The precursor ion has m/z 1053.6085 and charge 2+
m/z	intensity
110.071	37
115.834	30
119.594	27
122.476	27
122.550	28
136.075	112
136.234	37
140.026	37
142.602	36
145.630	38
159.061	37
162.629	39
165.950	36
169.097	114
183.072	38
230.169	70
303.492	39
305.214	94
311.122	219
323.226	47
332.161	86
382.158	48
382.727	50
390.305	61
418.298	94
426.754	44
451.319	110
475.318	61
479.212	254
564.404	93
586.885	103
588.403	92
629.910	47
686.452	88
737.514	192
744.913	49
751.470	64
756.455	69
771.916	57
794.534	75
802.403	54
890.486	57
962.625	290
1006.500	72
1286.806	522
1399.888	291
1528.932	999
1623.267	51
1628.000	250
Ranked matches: {"[+304.2071]-K[+304.2071]GPAPLNLEVPAYE": "99%"}
Modified residues: a TMTpro tag on the N-terminus and a TMTpro tag on K1
Calculated mass: 2105.2018 Da
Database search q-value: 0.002
Organism: Mus musculus
Peptide ends: one end was not made by the enzyme
Peak assignments:
110.071	37	?
115.834	30	?
119.594	27	?
122.476	27	?
122.550	28	?
136.075	112	Imm-Y
136.234	37	?
140.026	37	?
142.602	36	?
145.630	38	?
159.061	37	?
162.629	39	?
165.950	36	?
169.097	114	internal-PA
183.072	38	?
230.169	70	?
303.492	39	?
305.214	94	intact tag
311.122	219	y2
323.226	47	?
332.161	86	internal-PAY
382.158	48	y3
382.727	50	?
390.305	61	?
418.298	94	?
426.754	44	?
451.319	110	?
475.318	61	?
479.212	254	y4
564.404	93	?
586.885	103	?
588.403	92	?
629.910	47	?
686.452	88	?
737.514	192	b1
744.913	49	?
751.470	64	?
756.455	69	b9-NH3++
771.916	57	?
794.534	75	b2
802.403	54	y7-H2O
890.486	57	?
962.625	290	b4
1006.500	72	?
1286.806	522	b7
1399.888	291	b8
1528.932	999	b9
1623.267	51	?
1628.000	250	b10

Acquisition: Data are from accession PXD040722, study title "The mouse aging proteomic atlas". Sample: Mus musculus. Cleaved with trypsin. The instrument was Orbitrap Fusion Lumos.